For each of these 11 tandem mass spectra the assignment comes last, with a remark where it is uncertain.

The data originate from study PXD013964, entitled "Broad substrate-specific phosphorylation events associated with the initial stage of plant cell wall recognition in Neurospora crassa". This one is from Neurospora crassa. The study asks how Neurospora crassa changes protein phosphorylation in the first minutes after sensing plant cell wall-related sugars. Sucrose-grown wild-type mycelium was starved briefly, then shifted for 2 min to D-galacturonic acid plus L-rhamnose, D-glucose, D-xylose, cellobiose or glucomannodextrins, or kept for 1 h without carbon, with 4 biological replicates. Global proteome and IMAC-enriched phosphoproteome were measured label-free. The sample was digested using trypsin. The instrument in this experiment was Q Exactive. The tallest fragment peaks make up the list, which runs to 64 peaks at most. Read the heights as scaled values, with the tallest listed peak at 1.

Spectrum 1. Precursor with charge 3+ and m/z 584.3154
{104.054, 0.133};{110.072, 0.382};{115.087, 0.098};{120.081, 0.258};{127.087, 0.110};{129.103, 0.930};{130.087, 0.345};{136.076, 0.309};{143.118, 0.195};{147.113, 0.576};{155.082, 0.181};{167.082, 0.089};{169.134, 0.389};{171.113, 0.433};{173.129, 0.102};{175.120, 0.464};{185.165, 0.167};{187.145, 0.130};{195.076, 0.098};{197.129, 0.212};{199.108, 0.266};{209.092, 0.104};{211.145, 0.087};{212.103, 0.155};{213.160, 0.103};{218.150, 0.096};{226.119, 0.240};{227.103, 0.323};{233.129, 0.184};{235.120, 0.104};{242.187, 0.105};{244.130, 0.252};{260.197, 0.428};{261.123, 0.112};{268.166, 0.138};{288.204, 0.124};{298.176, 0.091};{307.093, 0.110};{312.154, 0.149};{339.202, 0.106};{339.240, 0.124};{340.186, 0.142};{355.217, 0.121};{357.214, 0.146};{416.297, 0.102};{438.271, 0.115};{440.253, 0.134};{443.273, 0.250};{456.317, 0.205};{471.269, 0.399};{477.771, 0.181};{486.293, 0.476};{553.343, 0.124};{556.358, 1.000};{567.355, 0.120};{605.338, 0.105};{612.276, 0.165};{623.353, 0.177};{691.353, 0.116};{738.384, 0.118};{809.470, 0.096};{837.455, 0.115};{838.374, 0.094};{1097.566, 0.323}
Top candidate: TPVDKIPYVDHPELK - 0.99
Peak annotations: Imm-H 110.072, y1-H2O+ 129.103, y1-NH3+ 130.087, Imm-Y 136.076, y1+ 147.113, a2+ 171.113, b2+ 199.108, y2-H2O+ 242.187, y2+ 260.197, b3+ 298.176, internal PVD 312.154, internal KIP 339.240, internal PEL 340.186, internal DKI 357.214, internal PVDK 440.253, y4+ 486.293, y5-H2O+ 605.338, internal PYVDH 612.276, y5+ 623.353, y6+ 738.384, y7+ 837.455, y9+ 1097.566

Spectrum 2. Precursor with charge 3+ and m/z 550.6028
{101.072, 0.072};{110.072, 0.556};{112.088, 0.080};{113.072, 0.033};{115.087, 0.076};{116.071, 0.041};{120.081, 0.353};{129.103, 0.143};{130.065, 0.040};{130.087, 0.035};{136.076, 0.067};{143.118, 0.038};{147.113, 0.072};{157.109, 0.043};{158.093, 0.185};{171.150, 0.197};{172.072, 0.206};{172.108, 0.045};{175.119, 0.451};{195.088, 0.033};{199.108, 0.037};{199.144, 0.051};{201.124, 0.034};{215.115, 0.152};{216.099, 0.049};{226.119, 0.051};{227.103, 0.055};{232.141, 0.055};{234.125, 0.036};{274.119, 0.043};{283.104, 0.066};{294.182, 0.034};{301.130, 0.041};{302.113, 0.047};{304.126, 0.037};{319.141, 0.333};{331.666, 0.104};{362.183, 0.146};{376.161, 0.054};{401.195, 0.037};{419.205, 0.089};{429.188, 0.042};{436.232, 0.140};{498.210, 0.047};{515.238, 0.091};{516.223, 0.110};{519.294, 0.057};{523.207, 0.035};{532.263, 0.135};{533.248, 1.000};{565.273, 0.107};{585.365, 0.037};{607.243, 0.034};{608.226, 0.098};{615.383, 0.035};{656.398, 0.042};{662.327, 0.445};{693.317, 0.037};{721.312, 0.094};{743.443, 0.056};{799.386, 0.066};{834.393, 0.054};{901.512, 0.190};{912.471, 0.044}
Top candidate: QGNMHGILHPENFR - 0.90
Peak annotations: a1+ 101.072, Imm-H 110.072, Imm-R-NH3 112.088, Imm-F 120.081, y1-H2O+ 157.109, a2+ 158.093, internal GN 172.072, y1+ 175.119, internal HG 195.088, internal PE-CO 199.108, internal PE 227.103, b3-NH3+ 283.104, b6-H2O++ 304.126, y5++ 331.666, y3-NH3+ 419.205, y3+ 436.232, y4+ 565.273, b6-H2O+ 607.243, b6-NH3+ 608.226, y5+ 662.327, b7-NH3+ 721.312, y6+ 799.386, b8-NH3+ 834.393, y7+ 912.471

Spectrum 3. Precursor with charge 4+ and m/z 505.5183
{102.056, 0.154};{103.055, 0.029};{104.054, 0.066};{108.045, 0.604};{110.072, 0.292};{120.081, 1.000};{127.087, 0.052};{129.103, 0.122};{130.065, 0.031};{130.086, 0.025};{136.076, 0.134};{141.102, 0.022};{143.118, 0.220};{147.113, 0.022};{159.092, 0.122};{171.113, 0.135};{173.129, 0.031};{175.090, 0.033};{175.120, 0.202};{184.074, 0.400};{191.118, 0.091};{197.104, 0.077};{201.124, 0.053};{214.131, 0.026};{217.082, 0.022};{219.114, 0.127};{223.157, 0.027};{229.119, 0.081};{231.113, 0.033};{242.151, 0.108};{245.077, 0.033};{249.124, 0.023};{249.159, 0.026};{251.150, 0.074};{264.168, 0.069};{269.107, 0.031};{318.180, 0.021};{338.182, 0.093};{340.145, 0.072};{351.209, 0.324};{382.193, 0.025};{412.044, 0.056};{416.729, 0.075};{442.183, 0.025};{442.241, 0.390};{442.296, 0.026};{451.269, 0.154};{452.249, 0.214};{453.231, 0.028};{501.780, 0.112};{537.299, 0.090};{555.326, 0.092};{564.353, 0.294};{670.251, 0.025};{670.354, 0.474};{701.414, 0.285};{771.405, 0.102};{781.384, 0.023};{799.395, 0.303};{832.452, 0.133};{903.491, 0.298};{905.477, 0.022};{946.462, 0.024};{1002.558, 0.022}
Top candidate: GRLDLDEFAVAMHLIYR - 0.99
Peak annotations: Imm-E 102.056, Imm-M 104.054, Imm-H 110.072, Imm-F 120.081, Imm-Y 136.076, internal AV-CO 143.118, internal AV 171.113, y1+ 175.120, internal FA-CO 191.118, b2-NH3+ 197.104, internal LD-CO 201.124, b2+ 214.131, internal DE-CO 217.082, internal FA 219.114, internal HL-CO 223.157, internal LD 229.119, internal AVA 242.151, internal DE 245.077, internal HL 251.150, internal MH 269.107, internal FAV 318.180, y2+ 338.182, internal AMH 340.145, y5++ 351.209, internal MHL 382.193, y6++ 416.729, b4+ 442.241, y3+ 451.269, y7++ 452.249, internal AMHL 453.231, y8++ 501.780, y9++ 537.299, b5+ 555.326, y4+ 564.353, b6+ 670.354, y5+ 701.414, a7+ 771.405, b7-H2O+ 781.384, b7+ 799.395, y6+ 832.452, y7+ 903.491, b8+ 946.462, y8+ 1002.558

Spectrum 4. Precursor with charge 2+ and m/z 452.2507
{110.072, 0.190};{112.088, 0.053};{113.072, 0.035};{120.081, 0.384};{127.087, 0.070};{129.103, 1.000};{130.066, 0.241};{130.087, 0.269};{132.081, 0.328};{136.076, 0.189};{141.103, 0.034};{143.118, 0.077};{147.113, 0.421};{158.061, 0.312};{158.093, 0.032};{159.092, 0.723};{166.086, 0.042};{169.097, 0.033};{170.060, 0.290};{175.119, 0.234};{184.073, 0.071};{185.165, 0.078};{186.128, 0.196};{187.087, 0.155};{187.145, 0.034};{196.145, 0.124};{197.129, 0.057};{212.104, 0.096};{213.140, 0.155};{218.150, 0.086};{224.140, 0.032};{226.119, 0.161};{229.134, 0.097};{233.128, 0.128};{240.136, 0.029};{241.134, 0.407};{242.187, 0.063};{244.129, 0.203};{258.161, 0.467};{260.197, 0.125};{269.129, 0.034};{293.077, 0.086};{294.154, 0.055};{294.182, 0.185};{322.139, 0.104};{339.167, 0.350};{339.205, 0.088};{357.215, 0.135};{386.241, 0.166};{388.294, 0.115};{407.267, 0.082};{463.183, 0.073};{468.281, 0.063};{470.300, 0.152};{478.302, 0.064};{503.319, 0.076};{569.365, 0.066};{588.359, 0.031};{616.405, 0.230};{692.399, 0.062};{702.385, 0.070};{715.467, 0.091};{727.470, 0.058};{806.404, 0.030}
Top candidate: NPDVALFK - 0.98
Peak annotations: Imm-F 120.081, y1-H2O+ 129.103, y1-NH3+ 130.087, y1+ 147.113, b2+ 212.104, y2+ 294.182, y3+ 407.267, y4+ 478.302, y6+ 692.399

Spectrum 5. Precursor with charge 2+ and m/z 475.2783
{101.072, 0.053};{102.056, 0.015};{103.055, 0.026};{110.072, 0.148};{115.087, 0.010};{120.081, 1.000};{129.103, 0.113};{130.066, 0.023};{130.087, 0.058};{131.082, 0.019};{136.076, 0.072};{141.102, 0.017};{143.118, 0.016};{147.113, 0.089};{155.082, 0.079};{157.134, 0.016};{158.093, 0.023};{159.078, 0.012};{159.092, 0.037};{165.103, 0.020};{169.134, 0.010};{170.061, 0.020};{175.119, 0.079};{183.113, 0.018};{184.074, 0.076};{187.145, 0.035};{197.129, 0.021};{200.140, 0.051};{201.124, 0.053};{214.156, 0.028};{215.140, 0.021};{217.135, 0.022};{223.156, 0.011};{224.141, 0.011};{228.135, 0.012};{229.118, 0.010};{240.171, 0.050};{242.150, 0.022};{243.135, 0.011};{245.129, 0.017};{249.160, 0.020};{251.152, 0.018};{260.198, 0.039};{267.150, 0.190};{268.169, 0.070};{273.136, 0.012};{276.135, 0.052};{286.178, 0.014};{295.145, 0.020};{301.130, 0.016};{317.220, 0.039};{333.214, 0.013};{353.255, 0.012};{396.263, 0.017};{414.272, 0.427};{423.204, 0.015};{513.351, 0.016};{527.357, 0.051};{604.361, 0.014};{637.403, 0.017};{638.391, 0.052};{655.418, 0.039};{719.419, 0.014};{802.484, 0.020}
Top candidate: FFQIPGIK - 0.99
Peak annotations: Imm-Q 101.072, Imm-F 120.081, y1-H2O+ 129.103, y1-NH3+ 130.087, y1+ 147.113, internal PG 155.082, internal QI-CO 214.156, internal QI 242.150, y2+ 260.198, a2+ 267.150, internal IPG 268.169, internal FQ 276.135, b2+ 295.145, y3+ 317.220, y4-H2O+ 396.263, y4+ 414.272, b3+ 423.204, y5+ 527.357, y6-NH3+ 638.391, y6+ 655.418, y7+ 802.484

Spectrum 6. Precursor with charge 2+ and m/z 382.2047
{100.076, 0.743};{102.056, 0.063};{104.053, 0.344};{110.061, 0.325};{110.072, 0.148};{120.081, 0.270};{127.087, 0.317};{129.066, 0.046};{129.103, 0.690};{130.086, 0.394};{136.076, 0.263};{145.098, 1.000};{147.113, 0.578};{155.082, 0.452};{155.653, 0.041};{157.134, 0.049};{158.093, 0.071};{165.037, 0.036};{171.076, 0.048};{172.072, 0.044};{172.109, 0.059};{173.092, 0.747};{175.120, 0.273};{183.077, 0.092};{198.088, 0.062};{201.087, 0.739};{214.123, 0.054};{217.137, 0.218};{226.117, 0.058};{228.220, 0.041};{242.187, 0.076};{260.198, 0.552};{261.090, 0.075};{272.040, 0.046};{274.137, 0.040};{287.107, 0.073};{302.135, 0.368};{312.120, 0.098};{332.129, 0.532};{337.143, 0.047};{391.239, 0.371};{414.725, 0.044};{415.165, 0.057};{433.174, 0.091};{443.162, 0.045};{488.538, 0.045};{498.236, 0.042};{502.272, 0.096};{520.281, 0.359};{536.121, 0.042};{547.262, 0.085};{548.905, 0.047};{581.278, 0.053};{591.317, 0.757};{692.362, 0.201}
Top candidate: ATAEMIK - 0.99
Peak annotations: Imm-E 102.056, Imm-M 104.053, y1-H2O+ 129.103, y1-NH3+ 130.086, a2+ 145.098, y1+ 147.113, b2-H2O+ 155.082, b2+ 173.092, internal AE-H2O 183.077, internal AE 201.087, b3-H2O+ 226.117, y2-H2O+ 242.187, y2+ 260.198, internal EM 261.090, internal TAE 302.135, internal AEM 332.129, y3+ 391.239, internal TAEM 433.174, y4-H2O+ 502.272, y4+ 520.281, y5+ 591.317, y6+ 692.362

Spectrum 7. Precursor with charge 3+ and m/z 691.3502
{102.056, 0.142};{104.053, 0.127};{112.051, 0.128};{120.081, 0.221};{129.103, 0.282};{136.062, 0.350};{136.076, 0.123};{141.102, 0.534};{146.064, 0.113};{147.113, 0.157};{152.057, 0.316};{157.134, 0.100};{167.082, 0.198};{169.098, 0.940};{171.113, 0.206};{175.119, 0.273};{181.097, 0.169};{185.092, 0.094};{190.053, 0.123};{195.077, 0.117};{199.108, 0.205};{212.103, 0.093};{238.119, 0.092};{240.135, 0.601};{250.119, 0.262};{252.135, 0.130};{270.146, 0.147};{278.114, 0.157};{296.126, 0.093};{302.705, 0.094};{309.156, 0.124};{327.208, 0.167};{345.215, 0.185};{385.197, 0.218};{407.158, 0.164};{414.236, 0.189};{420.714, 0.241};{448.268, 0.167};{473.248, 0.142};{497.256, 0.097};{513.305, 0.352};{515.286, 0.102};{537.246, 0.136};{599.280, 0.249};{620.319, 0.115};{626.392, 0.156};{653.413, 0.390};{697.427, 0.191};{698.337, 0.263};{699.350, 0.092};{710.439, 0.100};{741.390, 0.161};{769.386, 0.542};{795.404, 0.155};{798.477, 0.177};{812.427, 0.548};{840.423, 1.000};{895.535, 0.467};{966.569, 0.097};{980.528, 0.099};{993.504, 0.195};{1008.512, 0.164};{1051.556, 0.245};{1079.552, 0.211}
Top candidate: RPSEEVAAPAAPTAIVS(ph)PTK - 0.98
Peak annotations: Imm-E 102.056, y1-H2O+ 129.103, y1+ 147.113, internal AAP 240.135, internal APT-H2O 252.135, internal APT 270.146, y3+ 345.215, b7++ 385.197, y4-H3PO4+ 414.236, b8++ 420.714, y9-H3PO4++ 448.268, y9++ 497.256, y5-H3PO4+ 513.305, b5+ 599.280, y6-H3PO4+ 626.392, y7-H3PO4+ 697.427, a7+ 741.390, b7+ 769.386, y7+ 795.404, y8-H3PO4+ 798.477, a8+ 812.427, b8+ 840.423, y9-H3PO4+ 895.535, y10-H3PO4+ 966.569, y9+ 993.504, b10+ 1008.512, a11+ 1051.556, b11+ 1079.552

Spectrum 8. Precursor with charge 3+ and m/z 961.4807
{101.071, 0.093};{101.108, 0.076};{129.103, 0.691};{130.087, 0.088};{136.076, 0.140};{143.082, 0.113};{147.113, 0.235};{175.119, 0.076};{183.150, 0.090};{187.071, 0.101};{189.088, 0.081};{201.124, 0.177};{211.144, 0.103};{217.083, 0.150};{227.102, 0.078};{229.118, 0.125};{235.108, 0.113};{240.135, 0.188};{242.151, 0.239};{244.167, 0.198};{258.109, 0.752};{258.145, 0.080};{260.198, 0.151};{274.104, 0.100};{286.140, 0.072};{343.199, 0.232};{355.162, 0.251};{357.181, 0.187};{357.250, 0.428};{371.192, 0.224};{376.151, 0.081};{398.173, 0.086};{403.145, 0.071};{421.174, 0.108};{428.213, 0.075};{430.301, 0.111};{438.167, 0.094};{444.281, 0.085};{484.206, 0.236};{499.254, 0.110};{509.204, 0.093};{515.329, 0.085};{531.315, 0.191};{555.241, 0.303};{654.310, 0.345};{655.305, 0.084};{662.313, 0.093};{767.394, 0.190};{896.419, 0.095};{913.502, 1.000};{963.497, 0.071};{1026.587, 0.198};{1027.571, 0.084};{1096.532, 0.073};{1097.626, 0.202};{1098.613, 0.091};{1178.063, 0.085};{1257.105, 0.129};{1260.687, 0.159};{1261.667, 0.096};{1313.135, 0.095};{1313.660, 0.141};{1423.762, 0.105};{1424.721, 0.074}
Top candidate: KELGTYGNLRPC(cam)NFASESLVDSSPLK - 0.60; else none of these - 0.40
Peak annotations: a1+ 101.108, y1-H2O+ 129.103, y1-NH3+ 130.087, Imm-Y 136.076, y1+ 147.113, b2-H2O+ 240.135, b2+ 258.145, y2+ 260.198, y3+ 357.250, y4+ 444.281, y5+ 531.315

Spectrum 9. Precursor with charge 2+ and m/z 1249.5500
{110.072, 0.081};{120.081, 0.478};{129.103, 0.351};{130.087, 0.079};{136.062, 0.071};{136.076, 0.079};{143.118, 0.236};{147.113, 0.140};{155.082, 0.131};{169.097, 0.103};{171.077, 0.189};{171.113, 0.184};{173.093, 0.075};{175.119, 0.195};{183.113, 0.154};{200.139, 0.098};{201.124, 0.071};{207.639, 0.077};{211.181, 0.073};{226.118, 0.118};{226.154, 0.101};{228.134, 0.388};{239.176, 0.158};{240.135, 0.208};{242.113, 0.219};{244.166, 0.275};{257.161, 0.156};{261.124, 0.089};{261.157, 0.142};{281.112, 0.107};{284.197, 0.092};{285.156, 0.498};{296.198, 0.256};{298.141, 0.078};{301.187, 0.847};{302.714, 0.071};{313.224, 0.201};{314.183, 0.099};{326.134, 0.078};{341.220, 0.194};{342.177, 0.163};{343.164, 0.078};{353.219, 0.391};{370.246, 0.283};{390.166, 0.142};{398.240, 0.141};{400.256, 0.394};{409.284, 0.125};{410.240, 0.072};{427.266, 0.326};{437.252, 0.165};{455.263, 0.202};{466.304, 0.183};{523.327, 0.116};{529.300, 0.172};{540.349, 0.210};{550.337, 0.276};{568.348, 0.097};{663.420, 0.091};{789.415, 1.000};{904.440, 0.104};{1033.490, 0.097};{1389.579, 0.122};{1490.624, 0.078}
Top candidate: GGIGIGILNDTGS(ph)DDEDPYEVGPK - 0.90; else GGIGIGILNDT(ph)GSDDEDPYEVGPK - 0.05
These differ only in where the modification sits.
Peak annotations (top candidate): y1-H2O+ 129.103, y1-NH3+ 130.087, Imm-Y 136.076, internal GI-CO 143.118, y1+ 147.113, internal GP 155.082, internal GI 171.113, a3+ 200.139, y2-H2O+ 226.154, b3+ 228.134, y2+ 244.166, a4+ 257.161, internal PY 261.124, internal IGI 284.197, b4+ 285.156, y3+ 301.187, internal ILN 341.220, internal LND 343.164, a5+ 370.246, internal PYE 390.166, b5+ 398.240, y4+ 400.256, a6+ 427.266, b6-H2O+ 437.252, b6+ 455.263, y5+ 529.300, a7+ 540.349, b7-H2O+ 550.337, b7+ 568.348, b8-H2O+ 663.420, y7+ 789.415, y8+ 904.440, y9+ 1033.490, y13-H3PO4+ 1389.579, y14-H3PO4+ 1490.624

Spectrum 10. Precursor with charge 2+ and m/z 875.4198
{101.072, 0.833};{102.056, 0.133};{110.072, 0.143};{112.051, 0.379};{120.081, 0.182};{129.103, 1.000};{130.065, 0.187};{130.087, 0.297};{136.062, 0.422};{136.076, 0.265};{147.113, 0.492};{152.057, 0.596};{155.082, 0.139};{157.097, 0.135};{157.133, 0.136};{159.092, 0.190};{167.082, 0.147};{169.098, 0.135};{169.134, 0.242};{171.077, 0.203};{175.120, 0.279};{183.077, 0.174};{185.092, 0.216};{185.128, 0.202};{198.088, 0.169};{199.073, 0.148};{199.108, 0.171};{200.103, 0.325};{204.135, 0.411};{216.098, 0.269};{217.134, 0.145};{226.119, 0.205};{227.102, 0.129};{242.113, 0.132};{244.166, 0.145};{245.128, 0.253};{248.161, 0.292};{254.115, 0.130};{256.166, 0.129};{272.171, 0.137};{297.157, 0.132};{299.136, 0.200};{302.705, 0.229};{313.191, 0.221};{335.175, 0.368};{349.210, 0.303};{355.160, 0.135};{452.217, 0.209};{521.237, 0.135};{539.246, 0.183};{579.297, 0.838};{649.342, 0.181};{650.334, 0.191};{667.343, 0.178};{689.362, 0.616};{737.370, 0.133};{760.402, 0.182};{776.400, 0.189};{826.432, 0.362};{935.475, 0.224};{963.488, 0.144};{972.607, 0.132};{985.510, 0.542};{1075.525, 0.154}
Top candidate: DGLS(ph)PSKPQAPGWTTK - 0.85; else none of these - 0.15
Peak annotations: Imm-Q 101.072, y1-H2O+ 129.103, y1-NH3+ 130.087, y1+ 147.113, Imm-W 159.092, internal APG 226.119, y2+ 248.161, internal PQA 297.157, y3+ 349.210, b4-H3PO4+ 355.160, b5-H3PO4+ 452.217, b6-H3PO4+ 539.246, b7-H3PO4+ 667.343, y6+ 689.362, y7+ 760.402, precursor-H3PO4++ 826.432, b10-H3PO4+ 963.488, y9+ 985.510

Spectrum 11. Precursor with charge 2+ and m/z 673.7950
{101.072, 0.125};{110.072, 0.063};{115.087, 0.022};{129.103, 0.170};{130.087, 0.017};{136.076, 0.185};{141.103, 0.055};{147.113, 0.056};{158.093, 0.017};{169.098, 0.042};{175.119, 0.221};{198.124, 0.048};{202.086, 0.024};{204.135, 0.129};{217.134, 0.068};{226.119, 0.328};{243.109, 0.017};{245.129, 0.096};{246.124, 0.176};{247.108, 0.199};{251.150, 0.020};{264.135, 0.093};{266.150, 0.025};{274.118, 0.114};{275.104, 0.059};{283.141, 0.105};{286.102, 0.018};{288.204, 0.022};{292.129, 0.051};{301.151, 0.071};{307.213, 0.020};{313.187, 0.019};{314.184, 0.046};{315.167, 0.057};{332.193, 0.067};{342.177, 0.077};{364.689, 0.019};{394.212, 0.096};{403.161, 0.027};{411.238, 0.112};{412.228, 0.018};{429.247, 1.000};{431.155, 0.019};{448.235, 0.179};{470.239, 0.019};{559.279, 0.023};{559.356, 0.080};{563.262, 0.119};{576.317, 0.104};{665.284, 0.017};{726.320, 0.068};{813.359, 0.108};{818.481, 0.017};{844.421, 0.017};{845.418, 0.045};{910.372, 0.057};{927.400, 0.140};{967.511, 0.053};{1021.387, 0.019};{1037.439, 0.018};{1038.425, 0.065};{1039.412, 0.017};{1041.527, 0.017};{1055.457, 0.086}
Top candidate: QYQNSYDC(cam)IR - 0.99
Peak annotations: a1+ 101.072, Imm-Y 136.076, y1-NH3+ 158.093, y1+ 175.119, a2+ 264.135, b2-H2O+ 274.118, b2-NH3+ 275.104, y2+ 288.204, b2+ 292.129, b3-NH3+ 403.161, y3+ 448.235, y4+ 563.262, precursor-NH3++ 665.284, y5+ 726.320, y6+ 813.359, y7-NH3+ 910.372, y7+ 927.400, y8-H2O+ 1037.439, y8-NH3+ 1038.425, y8+ 1055.457